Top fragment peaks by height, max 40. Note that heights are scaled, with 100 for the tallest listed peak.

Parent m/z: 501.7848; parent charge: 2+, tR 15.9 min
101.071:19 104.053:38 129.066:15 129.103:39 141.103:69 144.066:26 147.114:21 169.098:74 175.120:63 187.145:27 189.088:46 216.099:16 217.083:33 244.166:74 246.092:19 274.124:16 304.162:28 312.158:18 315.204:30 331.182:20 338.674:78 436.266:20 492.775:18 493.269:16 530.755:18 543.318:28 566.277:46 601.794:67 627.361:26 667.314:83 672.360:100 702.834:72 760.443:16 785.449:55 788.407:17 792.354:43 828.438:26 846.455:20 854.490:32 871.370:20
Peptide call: MGGIEALRR
Certainty: 0.90
Also possible: none close
PTMs: none
Explained intensity: 17%
Backbone bonds with an ion: 3 of 8
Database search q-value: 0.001
Protein: Transcriptional regulatory protein zraR (DVU_3381, Q725P3)
Measured neutral mass: 1001.555 Da
Matched peaks: {"y1": 175.120, "y8^2": 436.266, "b3": 246.092, "b8": 828.438, "y5-17": 627.361, "y8-17": 854.490, "parent-18^2": 492.775, "parent-17^2": 493.269, "imm M": 104.053}

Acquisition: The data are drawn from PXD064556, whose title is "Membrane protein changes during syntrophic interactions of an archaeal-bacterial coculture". The study's record names Nitratidesulfovibrio vulgaris str. Hildenborough and Methanococcus maripaludis S2. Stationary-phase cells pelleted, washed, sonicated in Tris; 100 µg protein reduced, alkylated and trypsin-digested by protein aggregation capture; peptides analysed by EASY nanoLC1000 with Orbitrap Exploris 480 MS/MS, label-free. Sample conditions: material: whole cells; medium: CCMA medium, anaerobic, 37 °C; time: stationary phase. Digestion protease: trypsin. Instrument and fragmentation method: Orbitrap Exploris 480, HCD.